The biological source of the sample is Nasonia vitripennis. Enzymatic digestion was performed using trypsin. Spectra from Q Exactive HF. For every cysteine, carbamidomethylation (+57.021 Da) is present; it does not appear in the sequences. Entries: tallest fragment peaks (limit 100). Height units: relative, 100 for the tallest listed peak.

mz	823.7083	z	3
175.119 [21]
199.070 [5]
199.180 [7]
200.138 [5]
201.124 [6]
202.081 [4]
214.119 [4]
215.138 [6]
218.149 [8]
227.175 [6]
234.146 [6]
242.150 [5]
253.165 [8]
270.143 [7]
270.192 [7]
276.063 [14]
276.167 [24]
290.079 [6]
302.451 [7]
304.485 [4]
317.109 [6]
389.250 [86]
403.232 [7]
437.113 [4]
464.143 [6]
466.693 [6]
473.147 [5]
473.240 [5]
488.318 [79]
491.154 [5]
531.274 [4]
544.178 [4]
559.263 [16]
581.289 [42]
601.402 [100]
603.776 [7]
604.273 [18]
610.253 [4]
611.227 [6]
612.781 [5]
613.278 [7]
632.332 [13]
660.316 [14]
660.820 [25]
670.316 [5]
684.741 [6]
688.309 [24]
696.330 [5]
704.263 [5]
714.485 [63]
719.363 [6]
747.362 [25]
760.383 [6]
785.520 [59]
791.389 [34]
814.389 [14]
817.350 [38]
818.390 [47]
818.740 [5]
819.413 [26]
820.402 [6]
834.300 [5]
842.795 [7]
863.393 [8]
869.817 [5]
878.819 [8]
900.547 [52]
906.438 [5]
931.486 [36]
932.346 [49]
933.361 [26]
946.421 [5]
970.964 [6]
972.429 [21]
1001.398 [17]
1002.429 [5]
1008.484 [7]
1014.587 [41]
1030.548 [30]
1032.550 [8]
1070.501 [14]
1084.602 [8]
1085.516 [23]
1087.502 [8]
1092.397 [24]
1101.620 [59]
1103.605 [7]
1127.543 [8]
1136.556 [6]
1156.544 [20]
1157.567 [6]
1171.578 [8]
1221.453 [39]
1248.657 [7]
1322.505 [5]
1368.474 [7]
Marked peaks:
175.12 y1
276.17 y2
389.25 y3
488.32 y4
601.40 y5
714.49 y6
785.52 y7
900.55 y8
1014.59 y9
1101.62 y10
1248.66 y11
270.19 b2
559.26 b4
688.31 b5
817.35 b6
466.69 b7^2
1092.40 b8
1221.45 b9
611.23 b9^2
1368.47 b10
684.74 b10^2
842.80 b13^2
1084.60 y10-NH3
253.17 b2-NH3
199.18 internal LL-CO
202.08 internal SN
215.14 internal LT
227.18 internal LL
276.06 internal DC
290.08 internal CE
317.11 internal SND
437.11 internal CEM(ox)
464.14 internal M(ox)SND
Proposed peptide: IRCEEEDCEM(ox)SNDALLVLTR
Confidence: confident
Chemical formula: C98H165N29O39S3; Matched intensity: 53%; Bonds covered: 17 of 19; Protein match: RuvB-like helicase (100122898, A0A7M7H228); Residues: 377-396